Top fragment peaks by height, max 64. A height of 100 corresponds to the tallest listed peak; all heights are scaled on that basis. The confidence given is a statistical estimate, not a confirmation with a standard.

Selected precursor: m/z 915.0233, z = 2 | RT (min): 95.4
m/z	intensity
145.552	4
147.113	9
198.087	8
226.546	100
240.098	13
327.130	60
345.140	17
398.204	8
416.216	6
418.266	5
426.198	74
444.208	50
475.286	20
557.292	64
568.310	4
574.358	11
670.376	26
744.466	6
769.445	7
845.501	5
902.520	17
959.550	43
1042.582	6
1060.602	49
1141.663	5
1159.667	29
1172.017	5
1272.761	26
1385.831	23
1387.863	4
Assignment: (ac)-SQSVILVTGGTGLVGSAIK
ID confidence: 99%
PTMs: acetylation on the N-terminus; Precursor error: +0.8 ppm; Explained intensity: 79%; Bonds covered: 12 of 18; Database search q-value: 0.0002; Source protein: GDP-L-fucose synthase (FOMPIDRAFT_1122425, S8E779); Neutral mass: 1828.032 Da
Ion assignments:
y1 147.11
b2-H2O 240.10
b3-H2O 327.13
b3 345.14
a4 416.22
y4 418.27
b4-H2O 426.20
b4 444.21
y5 475.29
b5 557.29
y6 574.36
b6 670.38
y8 744.47
b7 769.45
y9 845.50
y11 959.55
y12-H2O 1042.58
y12 1060.60
y13-H2O 1141.66
y13 1159.67
y14 1272.76
y15 1385.83

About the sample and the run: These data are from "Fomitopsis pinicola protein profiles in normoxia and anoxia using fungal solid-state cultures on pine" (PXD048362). Sample organism: Fomitopsis pinicola. Proteins were proteolysed with trypsin. Which instrument? Orbitrap Exploris 480.